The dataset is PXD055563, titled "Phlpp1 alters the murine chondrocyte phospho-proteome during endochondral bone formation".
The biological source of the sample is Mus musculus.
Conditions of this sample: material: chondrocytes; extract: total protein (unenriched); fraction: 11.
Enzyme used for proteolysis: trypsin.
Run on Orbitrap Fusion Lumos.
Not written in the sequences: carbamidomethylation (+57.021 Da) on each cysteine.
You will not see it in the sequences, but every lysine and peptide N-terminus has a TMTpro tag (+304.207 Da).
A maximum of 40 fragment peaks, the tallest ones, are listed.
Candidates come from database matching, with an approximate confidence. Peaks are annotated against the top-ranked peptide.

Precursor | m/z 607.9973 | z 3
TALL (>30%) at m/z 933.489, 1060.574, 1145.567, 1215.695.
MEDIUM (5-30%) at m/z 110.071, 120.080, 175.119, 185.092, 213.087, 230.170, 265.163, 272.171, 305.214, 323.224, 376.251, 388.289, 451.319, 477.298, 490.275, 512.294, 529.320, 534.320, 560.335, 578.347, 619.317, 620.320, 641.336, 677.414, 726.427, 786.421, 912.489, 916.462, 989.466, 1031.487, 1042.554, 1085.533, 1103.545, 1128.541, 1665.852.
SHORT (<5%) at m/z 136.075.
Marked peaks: 120.080 is imm F, 175.119 is y1, 185.092 is PD-CO internal, 213.087 is PD internal, 265.163 is y4++, 272.171 is y2, 305.214 is tag ion, 376.251 is b1, 477.298 is b2, 512.294 is y4-NH3, 529.320 is y4, 560.335 is b3-H2O, 578.347 is b3, 641.336 is y5-NH3, 677.414 is b4, 786.421 is y6, 916.462 is y7-NH3, 933.489 is y7, 1031.487 is y8-NH3, 1128.541 is y9-NH3, 1145.567 is y9
Call: ATTVPDFQETRPR - 0.99
Calculated mass: 1820.9706 Da
Precursor mass error: -0.3 ppm
Matched intensity: 48%
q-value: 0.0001
Protein: Endophilin-B2 (Sh3glb2, Q8R3V5)
Species: Mus musculus